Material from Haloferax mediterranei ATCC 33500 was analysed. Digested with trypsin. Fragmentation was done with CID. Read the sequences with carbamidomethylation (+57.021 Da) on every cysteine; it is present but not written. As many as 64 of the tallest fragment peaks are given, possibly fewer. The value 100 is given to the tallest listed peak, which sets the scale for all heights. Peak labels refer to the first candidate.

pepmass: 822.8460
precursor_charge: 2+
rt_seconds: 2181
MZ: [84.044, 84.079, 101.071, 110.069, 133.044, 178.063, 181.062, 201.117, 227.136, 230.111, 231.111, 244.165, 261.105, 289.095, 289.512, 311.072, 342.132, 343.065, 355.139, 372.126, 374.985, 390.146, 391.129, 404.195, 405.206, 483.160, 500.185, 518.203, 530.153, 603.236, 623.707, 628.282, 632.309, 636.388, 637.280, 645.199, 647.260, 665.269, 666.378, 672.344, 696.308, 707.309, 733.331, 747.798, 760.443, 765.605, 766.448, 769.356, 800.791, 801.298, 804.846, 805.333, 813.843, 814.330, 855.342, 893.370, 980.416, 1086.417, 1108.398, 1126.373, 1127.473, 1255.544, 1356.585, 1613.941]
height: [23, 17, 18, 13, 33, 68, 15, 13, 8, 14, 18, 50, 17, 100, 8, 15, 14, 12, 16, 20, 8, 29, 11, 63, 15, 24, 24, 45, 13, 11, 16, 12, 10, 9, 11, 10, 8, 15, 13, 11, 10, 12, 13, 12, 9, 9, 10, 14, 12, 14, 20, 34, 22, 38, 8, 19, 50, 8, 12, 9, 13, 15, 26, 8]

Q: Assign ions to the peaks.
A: [(244.165, "y_2 +PK"), (404.195, "y_3 +C"), (632.309, "y_5 +EV"), (893.370, "y_7 +CT"), (980.416, "y_8 +S"), (1127.473, "y_9 +F"), (1255.544, "y_10 +Q"), (628.282, "y_10²⁺"), (1356.585, "y_11 +T"), (289.095, "b_2 +CQ"), (390.146, "b_3 +T"), (518.203, "b_4 +Q"), (665.269, "b_5 +F"), (227.136, "y_2-NH3"), (500.185, "b_4-H2O"), (647.260, "b_5-H2O"), (133.044, "a_1"), (261.105, "a_2"), (813.843, "p-H2O²⁺"), (814.330, "p-NH3²⁺"), (230.111, "int. QT"), (391.129, "int. CTE"), (84.044, "imm E-H2O"), (84.079, "imm K-NH3"), (101.071, "imm Q")]

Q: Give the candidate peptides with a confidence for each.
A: CQTQFSCTEVCPK (99%)

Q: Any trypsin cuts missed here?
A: No missed cleavages.

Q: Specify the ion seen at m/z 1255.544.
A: The ion at m/z 1255.544 is y_10, corresponding to the last 10 residues (QFSCTEVCPK), charge 1+.

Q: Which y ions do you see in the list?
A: y2, y3, y5, y7, y8, y9, y10 and y11.